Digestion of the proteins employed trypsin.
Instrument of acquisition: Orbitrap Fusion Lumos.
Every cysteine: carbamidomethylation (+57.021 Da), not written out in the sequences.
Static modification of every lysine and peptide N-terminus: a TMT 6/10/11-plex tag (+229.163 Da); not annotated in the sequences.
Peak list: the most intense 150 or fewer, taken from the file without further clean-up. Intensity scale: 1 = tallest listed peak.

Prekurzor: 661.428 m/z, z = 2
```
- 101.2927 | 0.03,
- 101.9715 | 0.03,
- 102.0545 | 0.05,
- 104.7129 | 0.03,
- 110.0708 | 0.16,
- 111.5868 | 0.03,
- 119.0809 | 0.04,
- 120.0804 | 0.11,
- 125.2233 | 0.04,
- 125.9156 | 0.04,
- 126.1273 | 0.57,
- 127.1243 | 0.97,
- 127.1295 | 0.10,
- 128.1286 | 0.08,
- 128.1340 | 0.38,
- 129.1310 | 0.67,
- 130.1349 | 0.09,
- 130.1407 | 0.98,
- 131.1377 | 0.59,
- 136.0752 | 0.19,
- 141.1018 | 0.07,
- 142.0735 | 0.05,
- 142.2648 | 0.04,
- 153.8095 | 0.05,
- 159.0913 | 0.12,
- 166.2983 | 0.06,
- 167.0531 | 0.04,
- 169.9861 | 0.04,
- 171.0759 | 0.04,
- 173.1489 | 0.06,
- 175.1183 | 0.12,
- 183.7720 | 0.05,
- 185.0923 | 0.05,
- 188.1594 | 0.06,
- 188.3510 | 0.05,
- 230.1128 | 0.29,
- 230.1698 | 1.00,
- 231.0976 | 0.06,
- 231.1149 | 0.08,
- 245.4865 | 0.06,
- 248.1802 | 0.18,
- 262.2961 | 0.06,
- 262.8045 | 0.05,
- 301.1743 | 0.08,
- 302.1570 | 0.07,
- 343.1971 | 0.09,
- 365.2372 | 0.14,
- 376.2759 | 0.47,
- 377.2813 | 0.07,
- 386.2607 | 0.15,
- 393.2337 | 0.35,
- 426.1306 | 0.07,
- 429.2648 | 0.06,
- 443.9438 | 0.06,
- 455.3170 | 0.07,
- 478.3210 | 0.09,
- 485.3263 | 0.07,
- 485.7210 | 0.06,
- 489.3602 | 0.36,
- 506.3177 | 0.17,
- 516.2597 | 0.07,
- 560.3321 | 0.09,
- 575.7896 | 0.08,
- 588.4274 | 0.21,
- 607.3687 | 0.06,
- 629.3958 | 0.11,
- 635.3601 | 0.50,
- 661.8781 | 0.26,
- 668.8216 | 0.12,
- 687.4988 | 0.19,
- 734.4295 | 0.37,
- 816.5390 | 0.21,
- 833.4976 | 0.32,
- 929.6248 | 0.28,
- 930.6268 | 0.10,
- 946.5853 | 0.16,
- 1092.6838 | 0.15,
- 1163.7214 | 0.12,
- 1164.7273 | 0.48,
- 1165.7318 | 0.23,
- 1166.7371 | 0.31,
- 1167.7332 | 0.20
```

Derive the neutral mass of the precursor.
1320.841 Da, i.e. (m/z − 1.00728) × 2.

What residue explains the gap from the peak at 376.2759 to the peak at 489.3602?
Peak-to-peak difference 113.0843; matches leucine or isoleucine (L/I), residue mass 113.0841.

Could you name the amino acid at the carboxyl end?
Lysine (K)

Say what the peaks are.
376.2759 y_1 +K, 489.3602 y_2 +L, 588.4274 y_3 +V, 687.4988 y_4 +V, 816.5390 y_5 +E, 929.6248 y_6 +I, 393.2337 b_1 +Y, 506.3177 b_2 +I, 635.3601 b_3 +E, 734.4295 b_4 +V, 833.4976 b_5 +V, 946.5853 b_6 +L, 365.2372 a_1, 478.3210 a_2, 607.3687 a_3, 102.0545 immonium E, 136.0752 immonium Y, 230.1698 whole tag, 126.1273 reporter ion, 127.1243 reporter ion, 127.1295 reporter ion, 128.1286 reporter ion, 128.1340 reporter ion, 129.1310 reporter ion, 130.1349 reporter ion, 130.1407 reporter ion, 131.1377 reporter ion, 377.2813 y_1 13C, 930.6268 y_6 13C

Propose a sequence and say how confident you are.
YIEVVLK
ID confidence: confident

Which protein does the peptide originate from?
V-type proton ATPase subunit G (ATP6V1G3, A0ABI7W777), residues 116 to 122.

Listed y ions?
y1, y2, y3, y4, y5 and y6.